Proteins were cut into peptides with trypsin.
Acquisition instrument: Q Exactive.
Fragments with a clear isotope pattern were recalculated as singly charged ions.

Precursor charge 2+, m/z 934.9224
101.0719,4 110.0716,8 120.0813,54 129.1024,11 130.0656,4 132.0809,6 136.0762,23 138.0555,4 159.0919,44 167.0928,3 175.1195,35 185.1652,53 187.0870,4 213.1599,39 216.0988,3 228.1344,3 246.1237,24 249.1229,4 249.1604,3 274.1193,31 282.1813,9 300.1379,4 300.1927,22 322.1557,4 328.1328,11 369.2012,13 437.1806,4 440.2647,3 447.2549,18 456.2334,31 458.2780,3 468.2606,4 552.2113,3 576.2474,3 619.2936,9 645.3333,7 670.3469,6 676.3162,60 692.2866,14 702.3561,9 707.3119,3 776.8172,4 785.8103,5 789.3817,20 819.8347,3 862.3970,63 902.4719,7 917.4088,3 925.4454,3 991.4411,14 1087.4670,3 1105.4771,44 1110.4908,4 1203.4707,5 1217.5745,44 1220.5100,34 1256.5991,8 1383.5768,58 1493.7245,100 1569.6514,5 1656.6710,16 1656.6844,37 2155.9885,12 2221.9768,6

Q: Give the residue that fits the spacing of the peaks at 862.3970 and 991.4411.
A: The observed gap, 129.0441, agrees with the residue mass of glutamate (E), 129.0426.

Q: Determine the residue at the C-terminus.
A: R (arginine).

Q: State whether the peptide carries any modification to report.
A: Yes. Reportable: carbamidomethylation on H13.

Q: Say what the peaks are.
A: 175.1195 y1 +R | 369.2012 y2 +H[Carbamidomethyl] | 456.2334 y3 +S | 619.2936 y4 +Y | 676.3162 y5 +G | 862.3970 y6 +W | 991.4411 y7 +E | 1105.4771 y8 +N | 1220.5100 y9 +D | 1383.5768 y10 +Y | 692.2866 y10++ | 1569.6514 y11 +W | 1656.6844 y12 +S | 213.1599 b2 +IV | 300.1927 b3 +S | 1087.4670 y8-H2O | 1203.4707 y9-NH3 | 776.8172 y11-NH3++ | 819.8347 y12-H2O++ | 282.1813 b3-H2O | 468.2606 b4-H2O | 185.1652 a2 | 246.1237 int. SW-CO | 274.1193 int. SW | 437.1806 int. SWY | 552.2113 int. SWYD | 110.0716 immonium H | 136.0762 immonium Y | 159.0919 immonium W

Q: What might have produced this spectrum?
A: IVSWYDNEWGYSH[Carbamidomethyl]R (90%)

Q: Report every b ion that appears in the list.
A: b2 and b3.

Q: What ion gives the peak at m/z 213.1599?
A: m/z 213.1599 is b2: the first 2 residues (IV), charge 1+.

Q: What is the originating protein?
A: Glyceraldehyde-3-phosphate dehydrogenase, glycosomal (P22512), residues 329 to 342.